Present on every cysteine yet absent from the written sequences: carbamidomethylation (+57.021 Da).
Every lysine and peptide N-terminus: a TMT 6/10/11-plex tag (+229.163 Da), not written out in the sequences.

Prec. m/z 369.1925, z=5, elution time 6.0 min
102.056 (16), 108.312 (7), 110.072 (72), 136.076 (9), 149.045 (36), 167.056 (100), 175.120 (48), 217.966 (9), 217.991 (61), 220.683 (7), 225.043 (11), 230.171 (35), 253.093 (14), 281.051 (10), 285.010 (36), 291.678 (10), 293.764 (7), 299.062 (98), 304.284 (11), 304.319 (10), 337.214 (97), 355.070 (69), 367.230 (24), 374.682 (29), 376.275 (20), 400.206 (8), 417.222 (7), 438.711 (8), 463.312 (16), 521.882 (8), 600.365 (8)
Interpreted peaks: imm H (110.072), tag ion (230.171), b4++ (374.682), b1 (367.230), y1 (376.275), y2 (463.312), imm E (102.056), y3-H2O++ (291.678), y3 (600.365)
Candidate: HHEDEIDHHSK
Confidence: 0.99
Modified residues: only the fixed ones; Mass error: +2.1 ppm; Backbone bonds with an ion: 5 of 10; Measured neutral mass: 1840.926 Da

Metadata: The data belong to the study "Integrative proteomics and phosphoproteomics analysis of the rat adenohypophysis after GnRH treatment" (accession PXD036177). The sample originates from Rattus norvegicus. The sample: material: adenohypophysis; multiplexed conditions: negative control and GnRH (gonadorelin) treated. Protease used: trypsin. Instrument: Q Exactive HF; fragmentation: HCD.